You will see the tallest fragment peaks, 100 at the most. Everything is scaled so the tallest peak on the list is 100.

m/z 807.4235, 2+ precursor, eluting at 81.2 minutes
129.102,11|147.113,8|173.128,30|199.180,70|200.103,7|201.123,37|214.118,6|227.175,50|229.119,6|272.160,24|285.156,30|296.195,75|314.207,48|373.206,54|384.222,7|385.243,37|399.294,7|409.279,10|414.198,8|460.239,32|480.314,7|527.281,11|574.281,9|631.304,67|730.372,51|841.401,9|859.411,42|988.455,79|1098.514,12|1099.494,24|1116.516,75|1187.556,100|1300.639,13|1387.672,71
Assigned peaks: 147.113 [y1 +K], 373.206 [y3 +PE], 460.239 [y4 +S], 574.281 [y5 +N], 631.304 [y6 +G], 730.372 [y7 +V], 859.411 [y8 +Q(+0.98)], 988.455 [y9 +E], 1116.516 [y10 +Q], 1187.556 [y11 +A], 1300.639 [y12 +L], 1387.672 [y13 +S], 227.175 [b2 +IL], 314.207 [b3 +S], 129.102 [y1-H2O], 841.401 [y8-H2O], 1098.514 [y10-H2O], 1099.494 [y10-NH3], 296.195 [b3-H2O], 409.279 [b4-H2O], 480.314 [b5-H2O], 199.180 [a2], 173.128 [internal LS-CO], 200.103 [internal AQ], 201.123 [internal LS], 229.119 [internal Q(+0.98)V], 272.160 [internal SLA], 385.243 [internal LSLA]
What it could be:
1) ILSLAQEQ(+0.98)VGNSPEK	confident, 99%
Calculated monoisotopic mass: 1612.8308 Da

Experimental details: Proteins were subjected to digestion with trypsin. Measured on Q Exactive Plus.